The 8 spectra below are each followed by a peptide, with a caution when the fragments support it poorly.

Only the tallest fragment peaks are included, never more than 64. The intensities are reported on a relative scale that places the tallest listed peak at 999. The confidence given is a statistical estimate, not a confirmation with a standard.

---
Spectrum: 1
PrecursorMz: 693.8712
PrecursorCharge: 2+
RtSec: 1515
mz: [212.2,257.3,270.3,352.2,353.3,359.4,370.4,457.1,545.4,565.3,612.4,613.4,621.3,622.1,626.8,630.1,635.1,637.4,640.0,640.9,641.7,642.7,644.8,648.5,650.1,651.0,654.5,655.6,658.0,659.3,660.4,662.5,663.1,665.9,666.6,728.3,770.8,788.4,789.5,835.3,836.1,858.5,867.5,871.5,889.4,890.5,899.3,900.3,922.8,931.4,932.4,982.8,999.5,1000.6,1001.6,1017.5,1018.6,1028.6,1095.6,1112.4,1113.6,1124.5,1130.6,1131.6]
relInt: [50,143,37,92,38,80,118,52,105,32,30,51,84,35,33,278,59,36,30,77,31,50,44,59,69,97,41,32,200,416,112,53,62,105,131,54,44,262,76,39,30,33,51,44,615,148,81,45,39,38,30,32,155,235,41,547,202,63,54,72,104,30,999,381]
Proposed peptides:
- [+57.0215]-AKLQTENGELAR: more likely than not, 70%
- something else: less likely, 30%
Identified fragments:
  257.3 b2
  352.2 b3-H2O
  359.4 y3
  370.4 b3
  545.4 y5
  630.1 y11^2+
  659.3 y6
  660.4 y6 isotope
  728.3 b6
  788.4 y7
  789.5 y7 isotope
  889.4 y8
  890.5 y8 isotope
  899.3 b8
  900.3 b8 isotope
  999.5 y9-H2O
  1000.6 y9-NH3 or a9
  1017.5 y9
  1018.6 y9 isotope
  1028.6 b9
  1113.6 y10-NH3 or a10
  1124.5 b10-NH3
  1130.6 y10
  1131.6 y10 isotope

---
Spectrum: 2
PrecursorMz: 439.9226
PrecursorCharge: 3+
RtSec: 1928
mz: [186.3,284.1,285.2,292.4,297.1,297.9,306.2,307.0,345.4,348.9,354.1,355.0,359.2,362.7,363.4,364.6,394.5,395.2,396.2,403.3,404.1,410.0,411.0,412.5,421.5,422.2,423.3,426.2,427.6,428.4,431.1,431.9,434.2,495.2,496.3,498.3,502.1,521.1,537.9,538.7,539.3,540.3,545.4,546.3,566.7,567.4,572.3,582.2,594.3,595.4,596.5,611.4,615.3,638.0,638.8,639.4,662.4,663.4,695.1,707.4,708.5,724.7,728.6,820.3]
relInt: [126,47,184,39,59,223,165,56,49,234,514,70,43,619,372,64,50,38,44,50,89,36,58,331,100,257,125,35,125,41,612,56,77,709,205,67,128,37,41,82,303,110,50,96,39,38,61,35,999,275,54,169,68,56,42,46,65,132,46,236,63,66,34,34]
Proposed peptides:
- GKSPQLLVYNAK: more likely than not, 70%
- something else: less likely, 30%
Identified fragments:
  297.9 y5^2+ or b6-NH3^2+
  306.2 b6^2+
  354.1 y6^2+
  362.7 b7^2+
  412.5 b8^2+
  495.2 y4
  496.3 y4 isotope
  498.3 b5
  594.3 y5
  595.4 y5 isotope
  611.4 b6
  707.4 y6
  708.5 y6 isotope

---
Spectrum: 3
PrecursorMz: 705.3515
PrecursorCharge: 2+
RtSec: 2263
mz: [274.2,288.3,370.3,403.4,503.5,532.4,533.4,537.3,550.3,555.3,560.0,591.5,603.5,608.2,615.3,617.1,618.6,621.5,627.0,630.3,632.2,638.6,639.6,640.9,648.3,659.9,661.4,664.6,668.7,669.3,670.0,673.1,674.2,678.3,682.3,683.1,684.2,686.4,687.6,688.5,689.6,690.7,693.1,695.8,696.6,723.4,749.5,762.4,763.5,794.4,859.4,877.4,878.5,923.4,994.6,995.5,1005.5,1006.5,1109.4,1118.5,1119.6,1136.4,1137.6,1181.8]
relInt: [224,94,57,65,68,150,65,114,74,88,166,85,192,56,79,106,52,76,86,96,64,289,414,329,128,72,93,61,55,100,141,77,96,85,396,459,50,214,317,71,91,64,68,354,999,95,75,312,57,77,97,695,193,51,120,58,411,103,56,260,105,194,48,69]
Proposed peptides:
- [+57.0215]-FSLKDTEEEVR: more likely than not, 70%
- something else: less likely, 30%
Identified fragments:
  274.2 y2
  403.4 y3
  503.5 y8^2+
  532.4 y4
  560.0 y9^2+ or b9-H2O^2+
  603.5 y10^2+
  630.3 b5-H2O
  648.3 b5
  661.4 y5
  696.6 precursor-H2O^2+
  749.5 b6
  762.4 y6
  763.5 y6 isotope
  859.4 y7-H2O
  877.4 y7
  878.5 b7
  1005.5 y8
  1006.5 y8 isotope
  1118.5 y9 or b9-H2O
  1136.4 b9
  1137.6 b9 isotope

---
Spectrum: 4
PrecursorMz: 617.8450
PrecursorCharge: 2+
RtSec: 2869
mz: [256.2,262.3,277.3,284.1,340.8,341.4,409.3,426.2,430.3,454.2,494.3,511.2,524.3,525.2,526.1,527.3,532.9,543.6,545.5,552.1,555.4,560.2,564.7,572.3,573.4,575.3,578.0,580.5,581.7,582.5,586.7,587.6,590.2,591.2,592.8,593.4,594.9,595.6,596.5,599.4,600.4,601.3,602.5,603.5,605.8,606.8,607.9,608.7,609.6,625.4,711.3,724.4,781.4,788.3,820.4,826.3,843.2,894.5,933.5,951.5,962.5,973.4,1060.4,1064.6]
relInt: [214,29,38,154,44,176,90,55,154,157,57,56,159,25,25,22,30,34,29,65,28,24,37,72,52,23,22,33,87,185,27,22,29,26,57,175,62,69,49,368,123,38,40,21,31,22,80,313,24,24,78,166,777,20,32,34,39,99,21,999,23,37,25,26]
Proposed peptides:
- [+57.0215]-LLGLGVTDFSR: highly likely, 85%
- something else: less likely, 15%
Modified residues: carbamidomethylation on the N-terminus
Precursor error: +3.0 ppm
Matched intensity: 61%
Identified fragments:
  256.2 a2
  262.3 y2
  284.1 b2
  341.4 b3
  409.3 y3
  454.2 b4
  511.2 b5
  524.3 y4
  525.2 y4 isotope
  582.5 a6
  608.7 precursor-H2O^2+
  625.4 y5
  711.3 b7
  724.4 y6
  781.4 y7
  894.5 y8
  933.5 y9-H2O
  951.5 y9
  1064.6 y10

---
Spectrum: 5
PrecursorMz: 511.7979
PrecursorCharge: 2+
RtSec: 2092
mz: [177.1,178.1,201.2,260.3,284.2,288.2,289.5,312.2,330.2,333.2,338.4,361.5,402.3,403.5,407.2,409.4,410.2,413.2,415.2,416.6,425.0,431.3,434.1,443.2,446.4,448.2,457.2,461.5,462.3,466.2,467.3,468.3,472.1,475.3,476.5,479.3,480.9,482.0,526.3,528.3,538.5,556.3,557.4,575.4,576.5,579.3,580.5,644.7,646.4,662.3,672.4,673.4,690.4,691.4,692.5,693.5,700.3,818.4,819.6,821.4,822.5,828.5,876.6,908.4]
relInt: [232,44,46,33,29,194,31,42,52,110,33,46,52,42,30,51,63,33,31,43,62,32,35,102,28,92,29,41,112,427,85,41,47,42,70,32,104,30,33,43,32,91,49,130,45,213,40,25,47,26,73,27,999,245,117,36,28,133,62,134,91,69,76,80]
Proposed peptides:
- [+57.0215]-FKDTITLK: highly likely, 85%
- something else: less likely, 15%
Modified residues: carbamidomethylation on the N-terminus
Precursor error: +0.4 ppm
Matched intensity: 43%
Identified fragments:
  177.1 a1
  260.3 y2
  288.2 y5^2+
  333.2 b2
  431.3 b3-NH3
  448.2 b3
  575.4 y5
  576.5 y5 isotope
  662.3 b5
  672.4 y6-H2O
  690.4 y6
  691.4 y6 isotope
  818.4 y7
  876.6 b7

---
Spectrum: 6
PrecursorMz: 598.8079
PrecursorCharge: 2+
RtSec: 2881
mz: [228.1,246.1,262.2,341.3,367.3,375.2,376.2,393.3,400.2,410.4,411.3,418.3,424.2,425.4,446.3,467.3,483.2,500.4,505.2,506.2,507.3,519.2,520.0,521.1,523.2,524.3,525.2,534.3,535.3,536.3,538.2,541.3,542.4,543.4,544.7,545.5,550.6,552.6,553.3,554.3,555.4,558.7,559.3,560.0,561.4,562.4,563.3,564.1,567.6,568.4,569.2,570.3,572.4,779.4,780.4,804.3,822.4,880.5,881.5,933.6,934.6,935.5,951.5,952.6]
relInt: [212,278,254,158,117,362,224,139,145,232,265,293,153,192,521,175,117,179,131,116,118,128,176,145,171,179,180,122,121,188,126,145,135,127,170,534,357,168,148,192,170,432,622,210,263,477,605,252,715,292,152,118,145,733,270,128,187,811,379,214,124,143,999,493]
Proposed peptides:
- [+57.0215]-TSATWFALSR: about even, 55%
- something else: about even, 45%
Identified fragments:
  228.1 b2-H2O
  246.1 b2
  262.2 y2
  375.2 y3
  400.2 b4-H2O
  418.3 b4
  446.3 y4
  520.0 y9^2+
  779.4 y6
  780.4 y6 isotope
  822.4 b7
  880.5 y7
  881.5 y7 isotope
  933.6 y8-H2O
  934.6 y8-H2O isotope
  935.5 b8
  951.5 y8
  952.6 y8 isotope

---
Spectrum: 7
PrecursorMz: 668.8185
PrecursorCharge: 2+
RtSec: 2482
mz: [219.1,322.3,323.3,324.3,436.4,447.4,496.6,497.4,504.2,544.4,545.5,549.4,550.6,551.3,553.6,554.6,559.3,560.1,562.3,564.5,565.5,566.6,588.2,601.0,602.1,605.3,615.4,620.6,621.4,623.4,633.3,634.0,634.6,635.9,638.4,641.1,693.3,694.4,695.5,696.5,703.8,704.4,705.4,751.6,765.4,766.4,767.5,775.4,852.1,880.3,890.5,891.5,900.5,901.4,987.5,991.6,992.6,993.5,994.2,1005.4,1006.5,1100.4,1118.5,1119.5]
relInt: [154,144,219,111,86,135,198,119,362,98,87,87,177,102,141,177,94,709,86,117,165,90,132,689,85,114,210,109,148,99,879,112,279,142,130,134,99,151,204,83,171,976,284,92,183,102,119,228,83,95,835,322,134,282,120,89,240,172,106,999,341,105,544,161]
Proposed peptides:
- AFLDN[+0.9840]AAEDLEK: almost certain, 99%
Modified residues: deamidation on N5
Precursor error: +2.3 ppm
Matched intensity: 51%
Identified fragments:
  219.1 b2
  504.2 y4
  560.1 y10^2+
  562.3 b5
  615.4 b6-H2O or y5-H2O
  633.3 y5 or b6
  704.4 y6
  705.4 y6 isotope
  775.4 y7
  890.5 y8
  891.5 y8 isotope
  987.5 y9-H2O
  1005.4 y9
  1006.5 y9 isotope
  1118.5 y10
  1119.5 y10 isotope

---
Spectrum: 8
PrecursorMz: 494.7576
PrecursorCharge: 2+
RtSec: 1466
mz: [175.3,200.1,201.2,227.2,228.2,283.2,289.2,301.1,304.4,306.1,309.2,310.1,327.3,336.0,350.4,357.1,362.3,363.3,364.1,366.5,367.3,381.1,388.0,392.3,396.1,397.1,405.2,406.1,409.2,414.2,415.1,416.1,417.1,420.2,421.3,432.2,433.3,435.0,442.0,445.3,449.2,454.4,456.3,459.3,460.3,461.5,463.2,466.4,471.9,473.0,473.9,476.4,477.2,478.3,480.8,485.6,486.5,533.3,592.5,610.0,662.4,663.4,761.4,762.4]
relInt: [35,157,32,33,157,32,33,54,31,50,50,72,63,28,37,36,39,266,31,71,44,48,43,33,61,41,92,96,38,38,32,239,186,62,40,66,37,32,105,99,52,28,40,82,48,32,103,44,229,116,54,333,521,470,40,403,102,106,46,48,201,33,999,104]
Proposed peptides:
- [+57.0215]-AVVEQTER: about even, 40%
- something else: about even, 60%
Identified fragments:
  175.3 y1
  200.1 a2
  228.2 b2
  309.2 b3-H2O
  327.3 b3
  405.2 y3
  456.3 b4
  485.6 precursor-H2O^2+
  533.3 y4
  662.4 y5
  663.4 y5 isotope
  761.4 y6
  762.4 y6 isotope

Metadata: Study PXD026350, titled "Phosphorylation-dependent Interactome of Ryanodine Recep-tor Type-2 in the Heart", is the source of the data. organism=Mus musculus. Ventricular lysates immunoprecipitated (anti-RyR2, IgG or beads only) on Protein G agarose, SDS-PAGE, lanes cut into 10 slices, in-gel digestion; nanoLC-MS/MS on LTQ Orbitrap Discovery; MaxQuant LFQ and Proteome Discoverer PSM counts. Sample conditions: material: heart ventricle lysate; treatment: anti-RyR2 antibody. Proteolysis: trypsin. Run on LTQ Orbitrap Discovery, fragmented with CID. Expect fragment mass errors of up to 0.5 m/z.